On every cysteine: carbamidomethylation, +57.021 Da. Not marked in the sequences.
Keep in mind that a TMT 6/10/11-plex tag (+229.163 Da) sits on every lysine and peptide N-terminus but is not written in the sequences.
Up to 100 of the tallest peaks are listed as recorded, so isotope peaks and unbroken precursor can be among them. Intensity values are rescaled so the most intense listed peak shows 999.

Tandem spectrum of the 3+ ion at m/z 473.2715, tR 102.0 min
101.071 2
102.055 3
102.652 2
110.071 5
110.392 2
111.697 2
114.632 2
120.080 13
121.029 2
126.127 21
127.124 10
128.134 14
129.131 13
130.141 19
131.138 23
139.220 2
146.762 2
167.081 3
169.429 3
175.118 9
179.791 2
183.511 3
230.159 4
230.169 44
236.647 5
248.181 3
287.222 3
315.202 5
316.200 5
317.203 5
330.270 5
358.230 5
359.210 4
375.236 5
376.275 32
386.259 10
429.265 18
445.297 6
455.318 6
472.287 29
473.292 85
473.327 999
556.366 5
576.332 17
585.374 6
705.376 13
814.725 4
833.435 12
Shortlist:
#1 AGAFEQLPSLR (secure)
PTMs: only the fixed ones
Error: -0.1 ppm
Bond coverage: 8 of 10
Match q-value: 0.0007
From protein: Trophoblast glycoprotein (TPBG, A0ABI7XK39)
Position in protein: 134-144
Residues the ladder does not order: A1-G2, S9-L10
Assigned peaks:
- immonium Q, 101.071
- immonium E, 102.055
- immonium F, 120.080
- reporter ion, 126.127
- reporter ion, 127.124
- reporter ion, 128.134
- reporter ion, 129.131
- reporter ion, 130.141
- reporter ion, 131.138
- y1, 175.118
- intact tag, 230.169
- y4++, 236.647
- b2, 358.230
- y3, 375.236
- b3, 429.265
- b4, 576.332
- y5, 585.374
- b5, 705.376
- b6, 833.435

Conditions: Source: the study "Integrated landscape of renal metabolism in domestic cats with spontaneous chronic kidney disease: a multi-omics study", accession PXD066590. The sample comes from Felis catus. The study profiles metabolic reprogramming in the kidneys of domestic cats with spontaneous chronic kidney disease, comparing healthy controls, early-stage (IRIS 1/2) and late-stage (IRIS 3/4) CKD. Renal cortex and medulla proteomes were measured with TMT 6-plex multiplexing, with pooled reference channels in every set, alongside serum metabolomics and tissue RNA-seq. Conditions of this sample: material: kidney medulla. Proteolysis: trypsin. The instrument used was Orbitrap Fusion Lumos.